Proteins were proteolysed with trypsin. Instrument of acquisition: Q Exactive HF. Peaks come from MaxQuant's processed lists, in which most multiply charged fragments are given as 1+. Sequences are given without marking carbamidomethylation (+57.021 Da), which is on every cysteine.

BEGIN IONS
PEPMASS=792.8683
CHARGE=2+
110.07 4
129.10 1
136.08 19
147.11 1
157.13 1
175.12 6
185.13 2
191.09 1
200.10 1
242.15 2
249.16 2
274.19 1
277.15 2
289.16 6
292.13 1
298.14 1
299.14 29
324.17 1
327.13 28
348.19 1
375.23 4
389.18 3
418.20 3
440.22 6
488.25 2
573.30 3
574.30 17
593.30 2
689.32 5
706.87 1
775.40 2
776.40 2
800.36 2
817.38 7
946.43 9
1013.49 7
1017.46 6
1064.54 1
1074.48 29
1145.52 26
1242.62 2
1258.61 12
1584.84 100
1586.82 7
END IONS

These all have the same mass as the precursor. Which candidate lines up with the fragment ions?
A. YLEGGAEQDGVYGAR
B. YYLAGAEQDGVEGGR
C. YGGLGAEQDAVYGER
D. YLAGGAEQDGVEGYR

Candidate B. Count of matched b and y ions: 2 for A, 13 for B, 1 for C and 3 for D.

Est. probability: 99%
Assigned peaks: 175.12 (y1 +R), 289.16 (y3 +GG), 418.20 (y4 +E), 574.30 (y6 +GV), 689.32 (y7 +D), 817.38 (y8 +Q), 946.43 (y9 +E), 1017.46 (y10 +A), 1074.48 (y11 +G), 1145.52 (y12 +A), 1258.61 (y13 +L), 327.13 (b2 +YY), 440.22 (b3 +L), 800.36 (y8-NH3), 299.14 (a2), 157.13 (LA-CO internal), 185.13 (LA internal), 200.10 (AGA internal), 242.15 (LAG internal), 249.16 (YL-CO internal), 277.15 (YL internal), 348.19 (YLA internal), 136.08 (Imm-Y)